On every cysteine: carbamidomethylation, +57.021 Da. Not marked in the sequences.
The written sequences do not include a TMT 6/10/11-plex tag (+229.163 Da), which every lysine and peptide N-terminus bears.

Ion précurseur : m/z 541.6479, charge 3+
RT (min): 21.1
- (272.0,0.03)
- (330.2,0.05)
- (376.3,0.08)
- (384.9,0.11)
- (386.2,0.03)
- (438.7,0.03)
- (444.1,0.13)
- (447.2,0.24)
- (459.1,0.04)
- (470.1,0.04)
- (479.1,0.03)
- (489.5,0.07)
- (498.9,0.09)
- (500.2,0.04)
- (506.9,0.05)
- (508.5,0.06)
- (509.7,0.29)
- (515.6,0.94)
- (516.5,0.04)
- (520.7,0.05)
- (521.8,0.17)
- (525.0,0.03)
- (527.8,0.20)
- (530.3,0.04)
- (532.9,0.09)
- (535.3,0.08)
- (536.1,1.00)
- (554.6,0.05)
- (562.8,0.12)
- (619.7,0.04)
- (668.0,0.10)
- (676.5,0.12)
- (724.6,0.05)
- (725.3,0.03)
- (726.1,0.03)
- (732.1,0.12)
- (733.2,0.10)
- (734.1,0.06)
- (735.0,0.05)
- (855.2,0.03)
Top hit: RRPEIGGELGGPR
Confidence in the match: high, 99%
Modified residues: only the fixed ones
Formula: C66[13C]4H120N23[15N]O20
Theoretical neutral mass: 1621.9215 Da
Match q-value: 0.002
Protein: Sodium/calcium exchanger 1 (Slc8a1, P70414)
Position in protein: 926-938
Precursor neutral mass: 1621.922 Da
Order not shown by the fragments: R1-E4, I5-G6, G7-E8, L9-G11, P12-R13
Peak labels:
ion	m/z
prec-H2O+++	536.1
b8++	562.8
b11++	676.5
b4++	384.9
b6++	470.1

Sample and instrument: Sample from Mus musculus. Digested with trypsin. Peptides were fragmented with CID. Fragment masses are of low resolution, good to about 0.5 m/z.